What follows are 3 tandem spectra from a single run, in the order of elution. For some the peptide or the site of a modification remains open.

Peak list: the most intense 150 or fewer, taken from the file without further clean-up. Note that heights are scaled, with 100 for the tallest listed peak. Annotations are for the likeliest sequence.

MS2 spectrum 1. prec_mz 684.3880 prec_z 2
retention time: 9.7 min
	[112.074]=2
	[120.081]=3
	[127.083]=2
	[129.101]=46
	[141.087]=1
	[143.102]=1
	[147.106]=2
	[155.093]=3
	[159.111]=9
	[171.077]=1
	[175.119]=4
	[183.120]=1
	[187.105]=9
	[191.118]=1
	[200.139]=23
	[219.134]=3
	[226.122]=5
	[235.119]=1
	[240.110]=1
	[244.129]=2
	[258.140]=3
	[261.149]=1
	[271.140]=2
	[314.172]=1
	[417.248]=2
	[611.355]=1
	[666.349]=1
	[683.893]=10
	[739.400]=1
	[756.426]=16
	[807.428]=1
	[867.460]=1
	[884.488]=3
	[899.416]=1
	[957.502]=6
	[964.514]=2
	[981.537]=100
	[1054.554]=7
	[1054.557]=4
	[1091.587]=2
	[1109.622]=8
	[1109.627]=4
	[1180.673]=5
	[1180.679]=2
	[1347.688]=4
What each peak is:
175.119 y1 +R
417.248 y3 +LE
756.426 y6 +PIE
884.488 y7 +Q
981.537 y8 +P
1109.627 y9 +K
1180.673 y10 +A
187.105 b2 +SV
258.140 b3 +A
611.355 b6 +KPQ
739.400 y6-NH3
867.460 y7-NH3
964.514 y8-NH3
159.111 a2
683.893 p++
200.139 int AK
Assignment: SVAKPQPIELER picked at isotope +1
Probability: 0.99
PTMs: none
Share of listed intensity explained: 63%
Neutral mass: 1366.761 Da (M+1 peak)
Stretches of unproven order: S1-V2, P7-E9, L10-E11

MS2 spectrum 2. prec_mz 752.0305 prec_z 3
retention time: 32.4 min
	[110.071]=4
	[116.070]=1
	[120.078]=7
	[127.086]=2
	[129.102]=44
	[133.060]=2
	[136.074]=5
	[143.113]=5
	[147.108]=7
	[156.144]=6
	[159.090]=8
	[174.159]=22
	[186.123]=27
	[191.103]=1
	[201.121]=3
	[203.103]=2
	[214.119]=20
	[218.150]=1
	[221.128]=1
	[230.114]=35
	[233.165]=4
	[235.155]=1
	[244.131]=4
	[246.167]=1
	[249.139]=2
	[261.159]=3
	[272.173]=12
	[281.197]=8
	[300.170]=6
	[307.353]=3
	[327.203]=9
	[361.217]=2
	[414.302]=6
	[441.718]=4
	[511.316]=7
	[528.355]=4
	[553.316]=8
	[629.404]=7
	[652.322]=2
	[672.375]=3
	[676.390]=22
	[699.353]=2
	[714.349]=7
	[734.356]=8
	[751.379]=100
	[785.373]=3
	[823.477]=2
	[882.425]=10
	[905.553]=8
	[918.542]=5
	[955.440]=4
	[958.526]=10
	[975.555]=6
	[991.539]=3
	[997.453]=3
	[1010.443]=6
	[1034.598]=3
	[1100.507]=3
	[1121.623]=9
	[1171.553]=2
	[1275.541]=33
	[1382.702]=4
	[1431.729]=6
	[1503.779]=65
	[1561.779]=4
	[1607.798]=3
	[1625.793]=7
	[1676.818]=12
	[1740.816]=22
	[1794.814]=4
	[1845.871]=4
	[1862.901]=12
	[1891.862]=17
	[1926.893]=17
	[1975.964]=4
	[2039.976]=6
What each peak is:
785.373 y7
882.425 y8 +P
441.718 y8++
997.453 y9 +D
1794.814 y16
1891.862 y17 +P
261.159 b2 +IF
233.165 a2
110.071 immonium H
Assignment: IFTPPLNETQDDPAAMEHAR picked at isotope +1
Probability: 0.80
Other contenders: another sequence or form (confidence 0.20)
Neutral mass: 2253.070 Da (M+1 peak)

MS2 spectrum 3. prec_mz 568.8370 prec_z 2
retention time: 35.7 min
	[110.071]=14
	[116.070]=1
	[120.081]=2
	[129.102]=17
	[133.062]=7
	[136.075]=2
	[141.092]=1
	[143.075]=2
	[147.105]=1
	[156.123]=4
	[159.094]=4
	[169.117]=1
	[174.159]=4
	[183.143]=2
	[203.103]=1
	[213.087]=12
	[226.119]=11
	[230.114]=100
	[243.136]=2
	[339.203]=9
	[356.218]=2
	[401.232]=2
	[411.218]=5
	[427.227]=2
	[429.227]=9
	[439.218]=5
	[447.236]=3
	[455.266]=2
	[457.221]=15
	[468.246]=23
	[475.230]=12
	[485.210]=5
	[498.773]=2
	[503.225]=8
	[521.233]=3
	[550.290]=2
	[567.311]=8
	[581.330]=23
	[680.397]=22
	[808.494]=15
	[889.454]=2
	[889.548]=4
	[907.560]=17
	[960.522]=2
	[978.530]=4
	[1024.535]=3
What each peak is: no ion series assigned
Assignment: unknown
Neutral mass: 1135.659 Da

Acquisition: The enzyme used for digestion was trypsin.